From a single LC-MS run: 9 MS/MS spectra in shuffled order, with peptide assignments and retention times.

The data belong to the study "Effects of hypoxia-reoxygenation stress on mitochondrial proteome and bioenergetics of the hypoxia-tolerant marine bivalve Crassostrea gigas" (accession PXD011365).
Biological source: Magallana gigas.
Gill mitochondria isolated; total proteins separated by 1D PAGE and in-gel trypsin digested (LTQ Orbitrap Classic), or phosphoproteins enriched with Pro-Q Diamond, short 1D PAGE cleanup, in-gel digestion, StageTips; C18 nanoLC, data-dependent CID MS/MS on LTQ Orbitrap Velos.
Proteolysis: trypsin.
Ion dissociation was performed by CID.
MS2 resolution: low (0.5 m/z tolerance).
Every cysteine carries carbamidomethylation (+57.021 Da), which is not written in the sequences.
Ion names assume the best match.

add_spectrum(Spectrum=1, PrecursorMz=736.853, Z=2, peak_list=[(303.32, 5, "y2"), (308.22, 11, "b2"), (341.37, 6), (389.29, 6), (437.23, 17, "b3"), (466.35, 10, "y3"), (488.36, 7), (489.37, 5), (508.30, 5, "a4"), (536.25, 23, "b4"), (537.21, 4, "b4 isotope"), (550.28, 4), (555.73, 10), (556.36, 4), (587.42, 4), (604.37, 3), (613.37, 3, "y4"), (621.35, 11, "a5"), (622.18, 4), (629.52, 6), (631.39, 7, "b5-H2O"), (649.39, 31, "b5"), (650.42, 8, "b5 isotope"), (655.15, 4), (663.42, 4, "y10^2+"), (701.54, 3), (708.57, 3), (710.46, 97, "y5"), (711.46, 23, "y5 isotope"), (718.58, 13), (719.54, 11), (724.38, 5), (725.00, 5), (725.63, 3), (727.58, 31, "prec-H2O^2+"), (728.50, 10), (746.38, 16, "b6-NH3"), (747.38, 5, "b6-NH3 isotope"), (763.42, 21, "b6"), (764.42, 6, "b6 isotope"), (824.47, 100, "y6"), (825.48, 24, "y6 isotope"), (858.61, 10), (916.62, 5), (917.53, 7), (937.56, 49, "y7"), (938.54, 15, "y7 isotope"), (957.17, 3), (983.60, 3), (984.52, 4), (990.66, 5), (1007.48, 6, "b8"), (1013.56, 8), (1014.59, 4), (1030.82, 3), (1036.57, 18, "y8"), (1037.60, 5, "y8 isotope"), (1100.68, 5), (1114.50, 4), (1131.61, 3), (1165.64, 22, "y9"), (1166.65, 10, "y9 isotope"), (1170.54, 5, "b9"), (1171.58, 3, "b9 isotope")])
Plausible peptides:
* FCEVLNPFYQR [0.99]
Recorded at 108.5 min

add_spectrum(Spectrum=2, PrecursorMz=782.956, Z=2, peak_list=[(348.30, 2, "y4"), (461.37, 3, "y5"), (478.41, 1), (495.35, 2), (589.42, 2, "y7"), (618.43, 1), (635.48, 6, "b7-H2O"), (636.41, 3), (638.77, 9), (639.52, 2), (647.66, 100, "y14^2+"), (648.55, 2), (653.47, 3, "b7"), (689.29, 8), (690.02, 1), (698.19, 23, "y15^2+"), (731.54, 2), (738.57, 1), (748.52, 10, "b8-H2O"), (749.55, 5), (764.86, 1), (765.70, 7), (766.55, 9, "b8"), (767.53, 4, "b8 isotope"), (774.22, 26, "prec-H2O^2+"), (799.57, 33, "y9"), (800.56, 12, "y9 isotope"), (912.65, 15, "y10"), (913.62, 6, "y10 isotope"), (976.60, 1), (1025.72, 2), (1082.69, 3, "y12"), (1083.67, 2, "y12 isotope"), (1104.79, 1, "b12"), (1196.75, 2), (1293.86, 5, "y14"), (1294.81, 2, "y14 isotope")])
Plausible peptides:
* GLTPNGLLPLGALSGGK [0.99]
Recorded at 120.4 min

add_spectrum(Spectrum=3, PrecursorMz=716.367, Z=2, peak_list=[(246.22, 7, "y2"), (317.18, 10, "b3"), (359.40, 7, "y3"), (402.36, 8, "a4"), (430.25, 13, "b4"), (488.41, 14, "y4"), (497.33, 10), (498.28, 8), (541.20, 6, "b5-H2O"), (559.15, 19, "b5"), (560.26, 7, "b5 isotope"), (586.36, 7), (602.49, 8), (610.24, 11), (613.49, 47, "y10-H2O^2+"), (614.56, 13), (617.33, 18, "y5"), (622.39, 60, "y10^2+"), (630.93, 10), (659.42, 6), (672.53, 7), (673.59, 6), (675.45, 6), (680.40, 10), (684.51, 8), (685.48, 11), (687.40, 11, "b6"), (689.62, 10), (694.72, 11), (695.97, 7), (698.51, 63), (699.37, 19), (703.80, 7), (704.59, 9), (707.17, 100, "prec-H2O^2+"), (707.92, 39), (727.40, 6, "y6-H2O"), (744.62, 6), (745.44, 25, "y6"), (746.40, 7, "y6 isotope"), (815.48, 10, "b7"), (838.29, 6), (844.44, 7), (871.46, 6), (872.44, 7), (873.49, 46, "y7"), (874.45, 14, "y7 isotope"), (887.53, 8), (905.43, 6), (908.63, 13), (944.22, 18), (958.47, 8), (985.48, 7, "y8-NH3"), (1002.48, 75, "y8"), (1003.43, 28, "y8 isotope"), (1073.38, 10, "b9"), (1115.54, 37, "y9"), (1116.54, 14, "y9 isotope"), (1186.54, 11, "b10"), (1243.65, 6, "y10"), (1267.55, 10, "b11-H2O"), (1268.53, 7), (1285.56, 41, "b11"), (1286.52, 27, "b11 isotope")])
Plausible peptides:
* STQIEQQEELVK [0.99]
Recorded at 50.7 min

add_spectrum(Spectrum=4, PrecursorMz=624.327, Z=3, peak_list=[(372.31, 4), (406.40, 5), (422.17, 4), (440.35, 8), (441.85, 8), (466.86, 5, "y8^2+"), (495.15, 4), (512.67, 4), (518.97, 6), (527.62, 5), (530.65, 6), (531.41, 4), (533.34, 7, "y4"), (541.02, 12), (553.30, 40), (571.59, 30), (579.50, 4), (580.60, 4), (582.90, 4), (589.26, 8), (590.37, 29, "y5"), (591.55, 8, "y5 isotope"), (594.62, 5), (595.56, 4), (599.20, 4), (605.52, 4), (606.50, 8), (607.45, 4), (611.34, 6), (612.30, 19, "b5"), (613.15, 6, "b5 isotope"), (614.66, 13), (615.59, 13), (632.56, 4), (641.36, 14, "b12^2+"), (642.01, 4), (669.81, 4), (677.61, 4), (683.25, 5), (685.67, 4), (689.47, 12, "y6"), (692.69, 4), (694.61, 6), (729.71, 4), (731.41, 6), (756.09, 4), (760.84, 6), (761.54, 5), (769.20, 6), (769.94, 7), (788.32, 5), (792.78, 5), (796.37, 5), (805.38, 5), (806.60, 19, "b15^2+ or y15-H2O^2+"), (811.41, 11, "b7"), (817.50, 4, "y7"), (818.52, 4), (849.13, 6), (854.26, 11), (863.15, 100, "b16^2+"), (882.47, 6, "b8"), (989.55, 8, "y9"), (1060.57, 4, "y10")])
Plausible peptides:
* QILEQAQAGDQVGCLIK [0.99]
Recorded at 88.2 min

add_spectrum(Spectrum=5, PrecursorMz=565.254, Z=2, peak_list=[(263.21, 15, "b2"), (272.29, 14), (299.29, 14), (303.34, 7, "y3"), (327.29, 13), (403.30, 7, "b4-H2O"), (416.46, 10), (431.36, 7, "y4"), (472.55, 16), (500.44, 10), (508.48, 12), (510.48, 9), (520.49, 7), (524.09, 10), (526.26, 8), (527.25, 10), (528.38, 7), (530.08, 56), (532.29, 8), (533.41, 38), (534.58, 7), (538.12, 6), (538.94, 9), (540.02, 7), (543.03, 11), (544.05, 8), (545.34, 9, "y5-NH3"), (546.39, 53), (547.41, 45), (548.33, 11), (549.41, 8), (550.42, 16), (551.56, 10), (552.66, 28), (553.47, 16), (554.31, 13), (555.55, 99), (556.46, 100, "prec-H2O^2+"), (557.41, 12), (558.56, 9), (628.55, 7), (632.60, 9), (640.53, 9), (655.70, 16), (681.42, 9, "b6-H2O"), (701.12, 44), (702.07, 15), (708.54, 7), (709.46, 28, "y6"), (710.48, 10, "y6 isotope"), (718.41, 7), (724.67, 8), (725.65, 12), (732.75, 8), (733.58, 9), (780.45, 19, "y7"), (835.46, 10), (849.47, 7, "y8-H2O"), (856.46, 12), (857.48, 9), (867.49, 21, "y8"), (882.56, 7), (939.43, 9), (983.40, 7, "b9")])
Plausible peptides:
* M[Oxidation]DSAFMQGVK [0.99]
Recorded at 52.7 min

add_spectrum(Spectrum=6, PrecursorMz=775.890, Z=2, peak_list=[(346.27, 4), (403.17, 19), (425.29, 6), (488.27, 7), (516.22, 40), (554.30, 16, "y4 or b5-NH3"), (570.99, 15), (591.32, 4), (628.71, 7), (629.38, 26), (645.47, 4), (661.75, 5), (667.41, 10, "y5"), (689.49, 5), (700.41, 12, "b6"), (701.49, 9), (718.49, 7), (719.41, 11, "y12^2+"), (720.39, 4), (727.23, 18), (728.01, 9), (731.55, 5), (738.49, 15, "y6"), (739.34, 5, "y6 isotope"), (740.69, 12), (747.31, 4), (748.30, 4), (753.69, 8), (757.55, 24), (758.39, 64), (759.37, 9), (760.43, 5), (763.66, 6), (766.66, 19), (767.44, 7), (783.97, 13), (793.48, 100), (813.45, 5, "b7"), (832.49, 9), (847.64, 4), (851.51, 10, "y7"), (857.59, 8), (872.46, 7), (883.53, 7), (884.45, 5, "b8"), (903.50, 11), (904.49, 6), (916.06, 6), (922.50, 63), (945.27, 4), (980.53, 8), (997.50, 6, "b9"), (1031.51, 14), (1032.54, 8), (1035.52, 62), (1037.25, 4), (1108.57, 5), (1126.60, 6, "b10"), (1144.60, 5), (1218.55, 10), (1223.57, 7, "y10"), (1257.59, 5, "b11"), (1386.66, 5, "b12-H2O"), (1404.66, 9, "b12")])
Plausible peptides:
* LDVDQELALEMFK [0.99]
Recorded at 136.9 min

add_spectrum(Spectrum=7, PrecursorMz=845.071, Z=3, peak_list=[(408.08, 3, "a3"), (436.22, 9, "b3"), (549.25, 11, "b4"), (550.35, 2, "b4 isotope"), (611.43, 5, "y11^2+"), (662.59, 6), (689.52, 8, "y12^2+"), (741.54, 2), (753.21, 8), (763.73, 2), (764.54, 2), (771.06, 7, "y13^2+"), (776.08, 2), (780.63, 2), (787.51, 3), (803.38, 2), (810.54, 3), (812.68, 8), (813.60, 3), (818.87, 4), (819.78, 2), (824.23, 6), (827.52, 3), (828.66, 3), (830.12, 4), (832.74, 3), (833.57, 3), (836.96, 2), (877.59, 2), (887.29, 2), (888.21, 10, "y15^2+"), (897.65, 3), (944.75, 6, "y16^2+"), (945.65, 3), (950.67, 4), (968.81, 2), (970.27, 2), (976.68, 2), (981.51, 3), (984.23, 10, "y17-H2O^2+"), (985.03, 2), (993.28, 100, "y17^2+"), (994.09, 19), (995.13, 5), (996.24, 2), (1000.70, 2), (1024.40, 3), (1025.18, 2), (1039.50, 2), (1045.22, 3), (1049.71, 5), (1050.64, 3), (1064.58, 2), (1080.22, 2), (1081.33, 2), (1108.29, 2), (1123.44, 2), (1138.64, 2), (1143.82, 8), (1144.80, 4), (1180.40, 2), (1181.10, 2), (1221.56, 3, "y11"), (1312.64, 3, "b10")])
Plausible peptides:
* [Acetyl]-MDFLPISFYRPGYQAQGTPM[Oxidation]R [0.98]
Recorded at 154.1 min

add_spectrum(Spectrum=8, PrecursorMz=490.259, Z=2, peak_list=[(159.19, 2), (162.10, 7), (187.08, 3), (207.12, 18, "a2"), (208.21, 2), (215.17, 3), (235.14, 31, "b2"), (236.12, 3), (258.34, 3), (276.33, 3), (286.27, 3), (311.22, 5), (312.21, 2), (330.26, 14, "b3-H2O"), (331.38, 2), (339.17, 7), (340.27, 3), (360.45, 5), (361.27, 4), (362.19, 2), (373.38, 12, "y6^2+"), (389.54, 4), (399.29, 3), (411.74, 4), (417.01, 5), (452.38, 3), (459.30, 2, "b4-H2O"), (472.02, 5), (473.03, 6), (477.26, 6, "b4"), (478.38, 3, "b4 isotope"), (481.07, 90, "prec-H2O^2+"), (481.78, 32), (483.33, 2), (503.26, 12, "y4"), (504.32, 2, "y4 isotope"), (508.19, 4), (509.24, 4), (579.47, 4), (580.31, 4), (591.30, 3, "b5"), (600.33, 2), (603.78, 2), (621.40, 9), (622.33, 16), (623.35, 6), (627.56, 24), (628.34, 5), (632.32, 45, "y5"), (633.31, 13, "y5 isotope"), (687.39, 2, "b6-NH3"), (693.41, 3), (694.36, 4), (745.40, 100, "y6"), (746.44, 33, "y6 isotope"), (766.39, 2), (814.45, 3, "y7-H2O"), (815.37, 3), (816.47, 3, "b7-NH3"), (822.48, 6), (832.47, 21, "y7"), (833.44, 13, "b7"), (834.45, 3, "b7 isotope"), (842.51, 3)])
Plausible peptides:
* FSIENIEK [0.99]
Recorded at 73.0 min

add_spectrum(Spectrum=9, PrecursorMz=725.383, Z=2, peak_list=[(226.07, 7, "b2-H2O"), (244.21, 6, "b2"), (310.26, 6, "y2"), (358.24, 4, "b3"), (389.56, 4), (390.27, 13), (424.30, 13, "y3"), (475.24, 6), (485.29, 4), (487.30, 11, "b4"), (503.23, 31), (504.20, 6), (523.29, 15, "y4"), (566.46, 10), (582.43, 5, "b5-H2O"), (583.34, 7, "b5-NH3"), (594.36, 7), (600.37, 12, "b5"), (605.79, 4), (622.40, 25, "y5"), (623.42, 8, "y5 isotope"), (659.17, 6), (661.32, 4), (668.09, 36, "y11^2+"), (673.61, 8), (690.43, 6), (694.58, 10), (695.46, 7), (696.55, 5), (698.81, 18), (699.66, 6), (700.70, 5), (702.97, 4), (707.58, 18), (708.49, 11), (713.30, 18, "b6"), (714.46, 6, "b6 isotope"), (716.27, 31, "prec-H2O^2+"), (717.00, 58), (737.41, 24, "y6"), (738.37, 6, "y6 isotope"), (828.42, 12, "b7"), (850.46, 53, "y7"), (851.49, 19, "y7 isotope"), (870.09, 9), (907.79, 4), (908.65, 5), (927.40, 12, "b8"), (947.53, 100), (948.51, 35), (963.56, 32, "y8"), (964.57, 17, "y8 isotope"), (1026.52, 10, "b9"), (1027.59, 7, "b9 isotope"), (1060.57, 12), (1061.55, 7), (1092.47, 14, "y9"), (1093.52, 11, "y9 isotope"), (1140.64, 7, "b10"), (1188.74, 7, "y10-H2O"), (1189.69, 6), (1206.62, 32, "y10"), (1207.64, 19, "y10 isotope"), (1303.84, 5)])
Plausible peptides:
* DKNEILDVVNYK [0.99]
Recorded at 88.4 min